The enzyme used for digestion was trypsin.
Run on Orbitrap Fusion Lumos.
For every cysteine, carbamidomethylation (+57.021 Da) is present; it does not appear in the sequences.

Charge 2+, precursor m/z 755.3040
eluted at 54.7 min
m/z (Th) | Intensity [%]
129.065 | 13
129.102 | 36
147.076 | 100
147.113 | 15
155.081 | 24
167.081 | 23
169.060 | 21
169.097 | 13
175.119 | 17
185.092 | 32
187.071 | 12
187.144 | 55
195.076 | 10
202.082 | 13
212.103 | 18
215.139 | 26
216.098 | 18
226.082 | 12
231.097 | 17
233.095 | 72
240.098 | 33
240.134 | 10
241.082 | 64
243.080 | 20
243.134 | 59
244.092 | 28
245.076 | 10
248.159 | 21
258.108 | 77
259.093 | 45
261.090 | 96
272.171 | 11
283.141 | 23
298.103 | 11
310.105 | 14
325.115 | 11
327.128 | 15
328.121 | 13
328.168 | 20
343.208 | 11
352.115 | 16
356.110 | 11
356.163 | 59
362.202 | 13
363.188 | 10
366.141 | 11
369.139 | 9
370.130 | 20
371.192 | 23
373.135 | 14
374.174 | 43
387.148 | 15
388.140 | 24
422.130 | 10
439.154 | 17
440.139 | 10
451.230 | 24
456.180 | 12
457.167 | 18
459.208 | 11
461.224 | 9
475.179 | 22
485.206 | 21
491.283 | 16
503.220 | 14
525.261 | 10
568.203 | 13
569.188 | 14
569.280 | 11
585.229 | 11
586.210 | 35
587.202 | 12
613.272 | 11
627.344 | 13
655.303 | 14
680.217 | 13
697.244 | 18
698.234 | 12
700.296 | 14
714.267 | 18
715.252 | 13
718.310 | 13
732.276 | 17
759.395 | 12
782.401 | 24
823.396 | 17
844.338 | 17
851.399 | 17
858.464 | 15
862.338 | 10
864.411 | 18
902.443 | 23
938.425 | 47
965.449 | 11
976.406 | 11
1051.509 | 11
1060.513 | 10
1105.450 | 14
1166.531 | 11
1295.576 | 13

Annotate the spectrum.
y2-H2O 129.065, y2 147.076, a2 233.095, b2-H2O 243.080, y3-H2O 258.108, b2 261.090, b3-H2O 356.163, internal-LEQ 371.192, internal-NEE 373.135, b3 374.174, y4-H2O 387.148, b4-H2O 485.206, b4 503.220, b5-H2O 613.272, b6-H2O 700.296, b6 718.310, b8-H2O 844.338, b9 976.406, b10 1105.450

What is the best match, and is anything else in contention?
{"EMLEQSGSNEEEGA": "99%"}

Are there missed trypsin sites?
No, none.